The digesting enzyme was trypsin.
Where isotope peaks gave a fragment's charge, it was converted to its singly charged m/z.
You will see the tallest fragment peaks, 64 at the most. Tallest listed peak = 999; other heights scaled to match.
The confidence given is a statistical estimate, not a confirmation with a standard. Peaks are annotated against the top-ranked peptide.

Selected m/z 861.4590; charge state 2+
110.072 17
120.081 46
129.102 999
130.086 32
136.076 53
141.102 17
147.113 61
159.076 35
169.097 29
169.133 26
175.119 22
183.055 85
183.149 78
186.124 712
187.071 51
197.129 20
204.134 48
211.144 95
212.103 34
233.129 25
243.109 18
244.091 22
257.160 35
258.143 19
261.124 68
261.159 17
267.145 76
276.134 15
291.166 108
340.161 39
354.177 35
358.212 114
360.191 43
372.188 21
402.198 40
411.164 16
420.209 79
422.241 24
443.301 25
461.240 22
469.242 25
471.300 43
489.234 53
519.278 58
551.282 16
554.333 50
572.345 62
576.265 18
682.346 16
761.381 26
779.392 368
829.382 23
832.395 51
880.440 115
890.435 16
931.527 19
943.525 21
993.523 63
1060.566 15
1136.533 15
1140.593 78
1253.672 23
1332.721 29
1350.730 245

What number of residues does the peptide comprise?
Peptide length = 16 residues.

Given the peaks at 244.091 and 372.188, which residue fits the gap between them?
The gap amounts to 128.097; the matching residue is lysine (K) at residue mass 128.095.

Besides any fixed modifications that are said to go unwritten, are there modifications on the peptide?
No, there is none to report.

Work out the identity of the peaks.
147.113 y1 +K; 204.134 y2 +G; 291.166 y3 +S; 420.209 y4 +E; 519.278 y5 +V; 682.346 y6 +Y; 779.392 y7 +P; 880.440 y8 +T; 993.523 y9 +L; 1140.593 y10 +F; 1253.672 y11 +L; 1350.730 y12 +P; 187.071 b2 +DA; 244.091 b3 +G; 372.188 b4 +K; 469.242 b5 +P; 943.525 b9; 129.102 y1-H2O; 130.086 y1-NH3; 186.124 y2-H2O; 402.198 y4-H2O; 761.381 y7-H2O; 1332.721 y12-H2O; 354.177 b4-H2O; 159.076 a2; 257.160 AGK internal; 358.212 PLF internal; 360.191 PYV internal; 461.240 TPYV internal; 471.300 PLFL internal; 489.234 PYVE internal; 572.345 PLFLT internal; 576.265 PYVES internal; 120.081 immonium F; 136.076 immonium Y

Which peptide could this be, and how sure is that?
DAGKPLFLTPYVESGK, very strong

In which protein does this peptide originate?
Carboxypeptidase (LOC118274807, A0A9R0DCT5, Spodoptera frugiperda), residues 36 to 51.

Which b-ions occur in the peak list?
b2, b3, b4, b5 and b9.

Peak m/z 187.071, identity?
The peak at m/z 187.071 comes from b2, that is, the first 2 residues (DA), charge 1+.

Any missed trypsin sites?
No site was missed.